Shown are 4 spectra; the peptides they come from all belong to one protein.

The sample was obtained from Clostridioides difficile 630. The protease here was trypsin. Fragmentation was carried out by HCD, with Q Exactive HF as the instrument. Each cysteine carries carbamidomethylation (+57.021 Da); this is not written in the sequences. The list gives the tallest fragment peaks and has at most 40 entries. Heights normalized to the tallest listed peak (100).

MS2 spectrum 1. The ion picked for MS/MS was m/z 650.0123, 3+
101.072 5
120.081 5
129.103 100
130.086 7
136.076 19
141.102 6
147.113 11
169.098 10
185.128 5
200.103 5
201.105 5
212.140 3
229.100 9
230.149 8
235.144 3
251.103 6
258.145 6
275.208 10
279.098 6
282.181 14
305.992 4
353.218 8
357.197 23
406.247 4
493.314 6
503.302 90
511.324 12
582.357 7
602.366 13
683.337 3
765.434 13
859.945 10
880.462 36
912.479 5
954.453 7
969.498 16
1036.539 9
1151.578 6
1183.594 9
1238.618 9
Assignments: {"129.10": "y1-18", "503.30": "y4", "880.46": "y7", "357.20": "int. PMK", "136.08": "imm. Y", "969.50": "b10", "282.18": "int. PAL", "765.43": "y6", "602.37": "y5", "511.32": "b5", "147.11": "y1", "275.21": "y2", "169.10": "int. PA", "859.95": "y16^2", "1036.54": "y9", "1238.62": "y11", "1183.59": "b12", "229.10": "int. PM", "230.15": "b2", "353.22": "int. PALA", "130.09": "y1-17", "582.36": "b6", "251.10": "int. DY-28", "279.10": "int. DY", "493.31": "b5-18", "141.10": "int. PA-28", "1151.58": "y10", "101.07": "imm. Q", "201.11": "int. PM-28", "185.13": "int. AL", "912.48": "b9", "200.10": "int. AQ", "406.25": "y3", "212.14": "b2-18"}
Possible sequences:
1) KTPALAQSDGVDYVPMKK (prob. 99%)

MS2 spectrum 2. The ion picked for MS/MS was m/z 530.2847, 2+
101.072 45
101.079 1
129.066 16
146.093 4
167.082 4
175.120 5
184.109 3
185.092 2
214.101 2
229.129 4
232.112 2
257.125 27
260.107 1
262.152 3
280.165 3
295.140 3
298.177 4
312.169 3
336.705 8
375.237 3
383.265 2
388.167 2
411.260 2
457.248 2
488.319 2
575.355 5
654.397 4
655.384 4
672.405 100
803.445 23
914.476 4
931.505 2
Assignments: {"672.41": "y6", "101.07": "a2", "257.13": "b3", "803.45": "y7", "129.07": "b2", "336.71": "y6^2", "575.36": "y5", "175.12": "y1", "654.40": "y6-18", "914.48": "y8-17", "167.08": "int. PS-18", "298.18": "int. PSL", "229.13": "a3", "655.38": "y6-17", "262.15": "y2", "375.24": "y3", "280.17": "int. PSL-18", "931.51": "y8", "232.11": "int. QM-28", "457.25": "y8-18^2", "411.26": "int. PSLI", "488.32": "y4", "185.09": "int. PS", "388.17": "b4", "260.11": "int. QM"}
Possible sequences:
1) GAQMPSLISR (prob. 99%)

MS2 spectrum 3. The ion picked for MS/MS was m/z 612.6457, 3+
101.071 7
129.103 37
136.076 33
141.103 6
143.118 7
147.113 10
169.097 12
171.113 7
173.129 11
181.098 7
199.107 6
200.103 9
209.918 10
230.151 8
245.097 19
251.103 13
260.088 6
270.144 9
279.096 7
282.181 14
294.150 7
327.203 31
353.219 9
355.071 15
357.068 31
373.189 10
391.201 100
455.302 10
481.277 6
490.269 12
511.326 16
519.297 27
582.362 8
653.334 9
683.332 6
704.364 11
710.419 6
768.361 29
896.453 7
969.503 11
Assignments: {"391.20": "y3", "129.10": "y1-18", "136.08": "imm. Y", "327.20": "b3", "768.36": "y6", "245.10": "int. PM(ox)", "511.33": "b5", "282.18": "int. PAL", "251.10": "int. DY-28", "490.27": "y4", "169.10": "int. PA", "704.36": "y6-64", "969.50": "b10", "373.19": "y3-18", "147.11": "y1", "353.22": "int. PALA", "200.10": "int. AQ", "653.33": "y5", "270.14": "int. TPA", "582.36": "b6", "230.15": "b2", "181.10": "int. TP-18", "294.15": "y2", "101.07": "imm. Q", "279.10": "int. DY", "171.11": "int. TP-28", "260.09": "int. SDG", "481.28": "int. PALAQ", "199.11": "int. TP", "710.42": "b7", "141.10": "int. PA-28"}
Possible sequences:
1) KTPALAQSDGVDYVPM(ox)K (prob. 99%)

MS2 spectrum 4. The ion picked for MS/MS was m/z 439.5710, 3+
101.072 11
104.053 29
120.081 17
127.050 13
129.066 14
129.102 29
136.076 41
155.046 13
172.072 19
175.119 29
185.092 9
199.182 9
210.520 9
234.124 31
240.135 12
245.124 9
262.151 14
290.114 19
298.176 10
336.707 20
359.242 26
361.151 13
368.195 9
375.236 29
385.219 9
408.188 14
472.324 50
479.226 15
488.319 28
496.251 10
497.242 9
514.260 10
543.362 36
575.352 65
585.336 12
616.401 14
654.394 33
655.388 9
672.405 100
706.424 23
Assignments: {"672.41": "y6", "575.35": "y5", "654.39": "y6-18", "175.12": "y1", "104.05": "imm. M", "375.24": "y3", "488.32": "y4", "336.71": "y6^2", "262.15": "y2", "129.07": "int. GA", "240.14": "b2-18", "101.07": "imm. Q", "496.25": "b5-18", "298.18": "int. PSL", "514.26": "b5", "245.12": "y2-17", "368.20": "b4-18", "185.09": "b4-17^2", "385.22": "int. KGAQ"}
Possible sequences:
1) EKGAQMPSLISR (prob. 99%)

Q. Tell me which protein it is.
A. CstA-like carbon starvation protein (CD630_23730, Q185P3).

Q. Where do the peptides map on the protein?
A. KTPALAQSDGVDYVPMK (32-48), KTPALAQSDGVDYVPMKK (32-49), EKGAQMPSLISR (105-116), GAQMPSLISR (107-116).

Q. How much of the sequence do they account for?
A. 30 out of 485 residues (6%).